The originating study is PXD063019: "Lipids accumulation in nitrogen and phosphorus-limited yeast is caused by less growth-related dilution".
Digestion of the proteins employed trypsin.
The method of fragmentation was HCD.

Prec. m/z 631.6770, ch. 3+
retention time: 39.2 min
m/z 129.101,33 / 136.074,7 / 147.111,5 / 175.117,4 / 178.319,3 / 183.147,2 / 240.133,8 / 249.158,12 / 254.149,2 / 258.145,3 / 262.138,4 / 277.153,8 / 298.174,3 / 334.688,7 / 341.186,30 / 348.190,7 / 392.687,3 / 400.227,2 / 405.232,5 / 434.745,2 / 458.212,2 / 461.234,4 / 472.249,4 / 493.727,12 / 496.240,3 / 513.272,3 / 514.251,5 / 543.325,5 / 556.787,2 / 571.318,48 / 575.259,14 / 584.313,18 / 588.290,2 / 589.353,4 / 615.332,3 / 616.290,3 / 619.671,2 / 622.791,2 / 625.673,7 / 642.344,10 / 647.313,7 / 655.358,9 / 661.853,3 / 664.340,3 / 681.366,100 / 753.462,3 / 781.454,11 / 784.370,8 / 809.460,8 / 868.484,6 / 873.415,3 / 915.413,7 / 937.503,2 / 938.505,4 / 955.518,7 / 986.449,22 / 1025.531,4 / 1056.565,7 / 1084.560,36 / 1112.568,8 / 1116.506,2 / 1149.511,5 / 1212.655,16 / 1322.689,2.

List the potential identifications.
RDSLVPISSEKPPSPQR [secure]

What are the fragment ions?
{"175.12": "y1", "400.23": "y3", "584.31": "y5", "681.37": "y6", "341.19": "y6^2", "809.46": "y7", "405.23": "y7^2", "938.51": "y8", "1025.53": "y9", "513.27": "y9^2", "1112.57": "y10", "556.79": "y10^2", "1322.69": "y12", "661.85": "y12^2", "472.25": "b4", "571.32": "b5", "334.69": "b6^2", "781.45": "b7", "868.48": "b8", "434.75": "b8^2", "955.52": "b9", "1084.56": "b10", "1212.66": "b11", "655.36": "b12^2", "664.34": "y6-NH3", "937.50": "b9-H2O", "543.33": "a5", "753.46": "a7", "1056.57": "a10", "625.67": "parent-H2O^3", "240.13": "int(EK-H2O)", "258.15": "int(EK)", "298.17": "int(PIS)", "514.25": "int(PISSE)", "642.34": "int(PISSEK)"}
Probable co-eluting peptide: IYAMHWAQDK (2+), giving y1 147.11, y2 262.14, b2 277.15, b3 348.19, y4 461.23, b5 616.29, y5 647.31, y6 784.37, y7 915.41, y8 986.45, y9 1149.51